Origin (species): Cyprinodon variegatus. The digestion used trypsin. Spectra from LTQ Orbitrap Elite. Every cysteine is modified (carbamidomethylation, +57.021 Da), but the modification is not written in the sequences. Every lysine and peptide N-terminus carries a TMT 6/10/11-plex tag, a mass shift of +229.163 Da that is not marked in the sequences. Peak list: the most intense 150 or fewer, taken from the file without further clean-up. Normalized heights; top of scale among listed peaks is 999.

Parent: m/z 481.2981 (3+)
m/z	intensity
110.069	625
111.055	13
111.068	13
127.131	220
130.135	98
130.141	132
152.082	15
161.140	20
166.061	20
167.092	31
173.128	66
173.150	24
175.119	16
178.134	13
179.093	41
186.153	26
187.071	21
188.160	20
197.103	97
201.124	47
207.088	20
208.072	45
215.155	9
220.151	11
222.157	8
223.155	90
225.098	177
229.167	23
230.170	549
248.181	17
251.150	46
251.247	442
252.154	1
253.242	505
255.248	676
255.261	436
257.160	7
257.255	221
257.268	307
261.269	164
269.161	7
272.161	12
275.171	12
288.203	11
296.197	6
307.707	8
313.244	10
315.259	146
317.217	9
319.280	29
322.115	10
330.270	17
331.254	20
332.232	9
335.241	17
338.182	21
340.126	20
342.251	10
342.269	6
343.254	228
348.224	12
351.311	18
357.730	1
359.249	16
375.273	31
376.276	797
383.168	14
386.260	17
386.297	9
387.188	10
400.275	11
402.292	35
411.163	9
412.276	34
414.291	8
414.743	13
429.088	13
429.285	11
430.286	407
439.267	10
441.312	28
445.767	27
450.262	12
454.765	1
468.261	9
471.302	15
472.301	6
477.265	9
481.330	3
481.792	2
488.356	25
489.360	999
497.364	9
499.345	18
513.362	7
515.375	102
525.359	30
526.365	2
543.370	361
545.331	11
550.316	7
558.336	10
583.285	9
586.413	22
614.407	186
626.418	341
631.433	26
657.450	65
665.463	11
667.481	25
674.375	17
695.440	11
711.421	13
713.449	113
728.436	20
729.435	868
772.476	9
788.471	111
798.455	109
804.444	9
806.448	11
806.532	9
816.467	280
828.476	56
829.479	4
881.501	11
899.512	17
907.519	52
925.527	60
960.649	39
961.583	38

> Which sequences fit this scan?
1) ISLADSHLK (very high)

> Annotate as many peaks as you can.
H immonium (110.069) | reporter (127.131) | reporter (130.135) | reporter (130.141) | int SL-CO (173.128) | int AD (187.071) | int SH-CO (197.103) | int SL (201.124) | int SH-H2O (207.088) | int HL-CO (223.155) | int SH (225.098) | cleaved tag (230.170) | int HL (251.150) | int HL 13C (252.154) | int SLA (272.161) | a1+ (315.259) | int DSH-H2O (322.115) | int SHL (338.182) | int DSH (340.126) | b1+ (343.254) | y4-H2O++ (348.224) | y1-NH3+ (359.249) | y1+ (376.276) | int SLAD (387.188) | a2+ (402.292) | int ADSH (411.163) | b2-H2O+ (412.276) | y5++ (414.743) | b2+ (430.286) | y6++ (450.262) | b7-H2O++ (468.261) | b7++ (477.265) | y2+ (489.360) | a3+ (515.375) | b3-H2O+ (525.359) | b3-H2O+ 13C (526.365) | b3+ (543.370) | y8++ (550.316) | a4+ (586.413) | b4+ (614.407) | y3+ (626.418) | y4-H2O+ (695.440) | b5-H2O+ (711.421) | y4+ (713.449) | b5+ (729.435) | a6+ (788.471) | b6-H2O+ (798.455) | b6+ (816.467) | y5+ (828.476) | y5+ 13C (829.479) | y6-H2O+ (881.501) | y6+ (899.512)